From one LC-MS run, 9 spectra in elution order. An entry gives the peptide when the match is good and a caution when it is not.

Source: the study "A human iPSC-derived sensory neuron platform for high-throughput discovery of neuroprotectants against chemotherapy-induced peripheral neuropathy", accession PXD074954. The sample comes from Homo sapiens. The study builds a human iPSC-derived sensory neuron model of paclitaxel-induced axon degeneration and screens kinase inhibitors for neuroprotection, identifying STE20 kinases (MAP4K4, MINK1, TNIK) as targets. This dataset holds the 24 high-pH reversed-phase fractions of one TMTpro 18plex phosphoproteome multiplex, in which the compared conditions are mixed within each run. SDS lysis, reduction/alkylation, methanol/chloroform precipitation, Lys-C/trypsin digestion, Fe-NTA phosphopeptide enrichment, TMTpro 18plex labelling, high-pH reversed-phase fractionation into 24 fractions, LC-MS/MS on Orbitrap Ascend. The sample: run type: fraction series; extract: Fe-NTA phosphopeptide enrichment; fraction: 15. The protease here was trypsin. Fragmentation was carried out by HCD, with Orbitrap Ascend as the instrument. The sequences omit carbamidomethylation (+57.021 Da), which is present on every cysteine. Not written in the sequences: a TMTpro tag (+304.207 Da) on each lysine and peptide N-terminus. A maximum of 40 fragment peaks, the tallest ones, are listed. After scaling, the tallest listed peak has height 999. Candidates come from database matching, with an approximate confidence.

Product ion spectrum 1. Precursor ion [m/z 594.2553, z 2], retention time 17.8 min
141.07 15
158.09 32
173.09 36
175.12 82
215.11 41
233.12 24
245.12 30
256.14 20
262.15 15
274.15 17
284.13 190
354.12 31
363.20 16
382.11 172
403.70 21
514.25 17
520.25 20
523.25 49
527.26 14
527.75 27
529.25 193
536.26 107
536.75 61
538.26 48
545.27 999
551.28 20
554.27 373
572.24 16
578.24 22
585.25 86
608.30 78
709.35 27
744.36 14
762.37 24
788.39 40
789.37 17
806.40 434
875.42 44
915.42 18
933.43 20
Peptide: T(+79.97)S(+79.97)ATTSR, probability 0.50; or TS(+79.97)AT(+79.97)TSR, probability 0.20; or T(+79.97)SAT(+79.97)TSR, probability 0.20
Too few site-determining ions to place the modification firmly.
Peaks accounted for, assuming the first:
m/z 158.09: y1-NH3
m/z 175.12: y1
m/z 245.12: y2-NH3
m/z 262.15: y2
m/z 363.20: y3
m/z 545.27: prec-H3PO4(2+)
m/z 585.25: prec-H2O(2+)
m/z 915.42: b6-H3PO4

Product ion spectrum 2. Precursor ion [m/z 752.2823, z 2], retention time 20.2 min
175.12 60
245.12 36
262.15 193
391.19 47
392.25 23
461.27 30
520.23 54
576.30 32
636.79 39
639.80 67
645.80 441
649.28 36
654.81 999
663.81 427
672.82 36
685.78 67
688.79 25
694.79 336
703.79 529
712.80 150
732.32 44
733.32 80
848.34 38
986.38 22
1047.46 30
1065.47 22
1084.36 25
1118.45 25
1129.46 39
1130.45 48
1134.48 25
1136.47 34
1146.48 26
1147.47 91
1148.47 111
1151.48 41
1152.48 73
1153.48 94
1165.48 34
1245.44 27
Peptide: SS(+79.97)DT(+79.97)EEESR, probability 0.85; or S(+79.97)SDT(+79.97)EEESR, probability 0.05
Too few site-determining ions to place the modification firmly.
Peaks accounted for, assuming the first:
m/z 175.12: y1
m/z 245.12: y2-NH3
m/z 262.15: y2
m/z 391.19: y3
m/z 392.25: b1
m/z 461.27: b2-H3PO4
m/z 520.23: y4
m/z 576.30: b3-H3PO4
m/z 649.28: y5
m/z 732.32: y6-H3PO4

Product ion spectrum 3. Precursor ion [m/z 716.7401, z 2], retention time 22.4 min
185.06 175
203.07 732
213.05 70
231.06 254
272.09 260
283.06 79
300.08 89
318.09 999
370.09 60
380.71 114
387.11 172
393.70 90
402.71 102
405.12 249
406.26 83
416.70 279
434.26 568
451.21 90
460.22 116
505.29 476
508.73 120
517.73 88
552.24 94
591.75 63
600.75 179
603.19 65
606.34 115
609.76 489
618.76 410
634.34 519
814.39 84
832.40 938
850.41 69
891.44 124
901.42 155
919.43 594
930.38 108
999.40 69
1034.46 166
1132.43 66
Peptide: EAET(+79.97)DSDS(+79.97)D, probability 0.99
Peaks accounted for:
m/z 203.07: y2-H3PO4
m/z 318.09: y3-H3PO4
m/z 405.12: y4-H3PO4
m/z 406.26: a1
m/z 434.26: b1
m/z 505.29: b2
m/z 606.34: a3
m/z 634.34: b3
m/z 832.40: b5-H3PO4
m/z 919.43: b6-H3PO4
m/z 930.38: b5
m/z 999.40: b6-H2O
m/z 1034.46: b7-H3PO4
m/z 1132.43: b7

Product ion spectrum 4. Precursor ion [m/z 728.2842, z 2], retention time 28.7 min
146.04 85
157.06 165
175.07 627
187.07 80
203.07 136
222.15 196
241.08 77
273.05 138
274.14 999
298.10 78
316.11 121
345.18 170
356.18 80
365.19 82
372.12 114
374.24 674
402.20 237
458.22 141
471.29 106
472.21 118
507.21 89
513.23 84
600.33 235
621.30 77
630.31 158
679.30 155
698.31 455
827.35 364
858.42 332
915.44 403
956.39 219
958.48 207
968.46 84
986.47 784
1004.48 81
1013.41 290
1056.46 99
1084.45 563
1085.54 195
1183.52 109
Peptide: S(+79.97)PEEEGAVS(+79.97)S, probability 0.50; or S(+79.97)PEEEGAVSS(+79.97), probability 0.45
Too few site-determining ions to place the modification firmly.
Peaks accounted for, assuming the first:
m/z 175.07: y2-H3PO4
m/z 187.07: internal-EG
m/z 273.05: y2
m/z 274.14: y3-H3PO4
m/z 298.10: internal-EEG-H2O
m/z 316.11: internal-EEG
m/z 345.18: y4-H3PO4
m/z 372.12: y3
m/z 402.20: y5-H3PO4
m/z 471.29: b2-H3PO4
m/z 472.21: b1
m/z 600.33: b3-H3PO4
m/z 679.30: prec-H3PO4(2+)
m/z 698.31: b3
m/z 827.35: b4
m/z 858.42: b5-H3PO4
m/z 915.44: b6-H3PO4
m/z 956.39: b5
m/z 986.47: b7-H3PO4
m/z 1013.41: b6
m/z 1056.46: a7
m/z 1084.45: b7
m/z 1085.54: b8-H3PO4
m/z 1183.52: b8

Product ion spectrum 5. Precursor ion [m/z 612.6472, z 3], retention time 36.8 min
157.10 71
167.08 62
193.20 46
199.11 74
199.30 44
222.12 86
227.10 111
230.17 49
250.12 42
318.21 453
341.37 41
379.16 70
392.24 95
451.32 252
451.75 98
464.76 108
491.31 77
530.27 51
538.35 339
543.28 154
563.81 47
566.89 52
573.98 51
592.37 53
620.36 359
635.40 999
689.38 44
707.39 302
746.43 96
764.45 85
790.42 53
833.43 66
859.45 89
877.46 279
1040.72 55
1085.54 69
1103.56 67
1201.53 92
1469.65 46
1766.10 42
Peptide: SVESTS(+79.97)PEPSK, probability 0.80; or SVEST(+79.97)SPEPSK, probability 0.15
Too few site-determining ions to place the modification firmly.
Peaks accounted for, assuming the first:
m/z 199.11: internal-PE-CO
m/z 227.10: internal-PE
m/z 318.21: y3(2+)
m/z 392.24: b1
m/z 451.32: y1
m/z 491.31: b2
m/z 538.35: y2
m/z 592.37: a3
m/z 620.36: b3
m/z 635.40: y3
m/z 689.38: b4-H2O
m/z 707.39: b4
m/z 746.43: y4-H2O
m/z 764.45: y4
m/z 790.42: b5-H2O
m/z 877.46: b6-H3PO4
m/z 1103.56: b8-H3PO4
m/z 1201.53: b8

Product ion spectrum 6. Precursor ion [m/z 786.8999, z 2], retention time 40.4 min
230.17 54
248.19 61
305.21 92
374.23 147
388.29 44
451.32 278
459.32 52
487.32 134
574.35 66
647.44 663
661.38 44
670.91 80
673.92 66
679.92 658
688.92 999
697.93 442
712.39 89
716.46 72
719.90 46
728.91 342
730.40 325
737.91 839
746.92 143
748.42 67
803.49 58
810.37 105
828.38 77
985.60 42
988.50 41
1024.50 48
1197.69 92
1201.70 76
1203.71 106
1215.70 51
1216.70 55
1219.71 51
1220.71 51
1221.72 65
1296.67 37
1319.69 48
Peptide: S(+79.97)LSSS(+79.97)PVK, probability 0.95
Peaks accounted for:
m/z 305.21: cleaved tag
m/z 451.32: y1
m/z 487.32: b2-H3PO4
m/z 574.35: b3-H3PO4
m/z 647.44: y3
m/z 661.38: b4-H3PO4
m/z 716.46: y4-H3PO4
m/z 737.91: prec-H3PO4(2+)
m/z 803.49: y5-H3PO4
m/z 828.38: b5-H3PO4
m/z 988.50: y6
m/z 1024.50: b7-H3PO4

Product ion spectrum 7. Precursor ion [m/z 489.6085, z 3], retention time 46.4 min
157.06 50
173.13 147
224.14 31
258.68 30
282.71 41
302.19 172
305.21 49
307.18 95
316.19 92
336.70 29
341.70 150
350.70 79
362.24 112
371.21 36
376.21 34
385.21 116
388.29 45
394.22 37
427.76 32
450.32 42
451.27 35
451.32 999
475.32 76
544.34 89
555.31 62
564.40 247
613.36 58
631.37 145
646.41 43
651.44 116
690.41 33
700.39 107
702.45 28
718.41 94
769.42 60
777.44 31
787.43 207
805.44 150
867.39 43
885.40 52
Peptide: GIS(+79.97)SSSLK, probability 0.85; or GISS(+79.97)SSLK, probability 0.15
Too few site-determining ions to place the modification firmly.
Peaks accounted for, assuming the first:
m/z 282.71: y2(2+)
m/z 305.21: cleaved tag
m/z 362.24: b1
m/z 451.32: y1
m/z 475.32: b2
m/z 544.34: b3-H3PO4
m/z 564.40: y2
m/z 631.37: b4-H3PO4
m/z 651.44: y3
m/z 718.41: b5-H3PO4
m/z 805.44: b6-H3PO4
m/z 885.40: b6-H2O

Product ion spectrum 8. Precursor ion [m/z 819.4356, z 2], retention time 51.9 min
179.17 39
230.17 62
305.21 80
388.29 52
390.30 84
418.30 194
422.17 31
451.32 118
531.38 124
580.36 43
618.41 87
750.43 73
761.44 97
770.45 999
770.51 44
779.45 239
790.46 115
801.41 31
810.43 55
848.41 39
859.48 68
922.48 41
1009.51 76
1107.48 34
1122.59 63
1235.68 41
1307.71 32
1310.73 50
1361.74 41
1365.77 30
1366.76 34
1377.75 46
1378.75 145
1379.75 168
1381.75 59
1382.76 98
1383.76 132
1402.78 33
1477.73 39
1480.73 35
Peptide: LLSGDS(+79.97)TEK, probability 0.85; or LLSGDST(+79.97)EK, probability 0.10
Too few site-determining ions to place the modification firmly.
Peaks accounted for, assuming the first:
m/z 305.21: cleaved tag
m/z 390.30: a1
m/z 418.30: b1
m/z 451.32: y1
m/z 531.38: b2
m/z 580.36: y2
m/z 618.41: b3
m/z 750.43: y4-H3PO4
m/z 770.45: prec-H3PO4(2+)
m/z 790.46: b5
m/z 810.43: prec-H2O(2+)
m/z 848.41: y4
m/z 859.48: b6-H3PO4
m/z 922.48: y6-H3PO4
m/z 1009.51: y7-H3PO4
m/z 1107.48: y7
m/z 1122.59: y8-H3PO4

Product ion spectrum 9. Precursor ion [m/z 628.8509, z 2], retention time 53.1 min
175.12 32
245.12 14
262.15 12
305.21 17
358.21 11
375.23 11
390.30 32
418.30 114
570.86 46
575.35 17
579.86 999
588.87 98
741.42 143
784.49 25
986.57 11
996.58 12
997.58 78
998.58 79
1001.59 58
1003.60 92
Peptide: IPS(+79.97)TVLSR, probability 0.98
Peaks accounted for:
m/z 175.12: y1
m/z 245.12: y2-NH3
m/z 262.15: y2
m/z 305.21: cleaved tag
m/z 358.21: y3-NH3
m/z 375.23: y3
m/z 390.30: a1
m/z 418.30: b1
m/z 575.35: y5
m/z 579.86: prec-H3PO4(2+)
m/z 741.42: y7-H3PO4
m/z 784.49: b5-H3PO4